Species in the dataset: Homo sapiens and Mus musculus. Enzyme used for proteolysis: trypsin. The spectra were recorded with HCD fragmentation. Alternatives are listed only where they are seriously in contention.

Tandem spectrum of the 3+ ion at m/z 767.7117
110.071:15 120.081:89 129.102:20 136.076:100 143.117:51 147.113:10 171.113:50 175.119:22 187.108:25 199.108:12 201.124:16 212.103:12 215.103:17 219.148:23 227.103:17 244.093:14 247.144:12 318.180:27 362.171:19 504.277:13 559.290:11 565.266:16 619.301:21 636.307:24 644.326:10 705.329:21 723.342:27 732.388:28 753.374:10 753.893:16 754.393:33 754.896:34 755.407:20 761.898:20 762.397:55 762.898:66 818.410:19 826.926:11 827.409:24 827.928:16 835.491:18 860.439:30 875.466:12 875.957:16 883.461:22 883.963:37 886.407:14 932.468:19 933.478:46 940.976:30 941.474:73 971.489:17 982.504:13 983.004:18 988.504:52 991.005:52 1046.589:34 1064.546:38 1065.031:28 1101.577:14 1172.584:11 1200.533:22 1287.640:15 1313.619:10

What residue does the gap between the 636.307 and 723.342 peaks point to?
The difference is 87.035, which corresponds to serine (S), residue mass 87.032.

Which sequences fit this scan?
{"HQADIASYQDAIQQLDSELR": 0.90}

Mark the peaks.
[(175.12, "y1"), (504.28, "y4"), (619.30, "y5"), (732.39, "y6"), (860.44, "y7"), (988.50, "y8"), (1101.58, "y9"), (1287.64, "y11"), (644.33, "y11^2"), (565.27, "b5"), (636.31, "b6"), (723.34, "b7"), (362.17, "b7^2"), (886.41, "b8"), (1200.53, "b11"), (1313.62, "b12"), (971.49, "y8-17"), (705.33, "b7-18"), (110.07, "imm(H)"), (136.08, "imm(Y)")]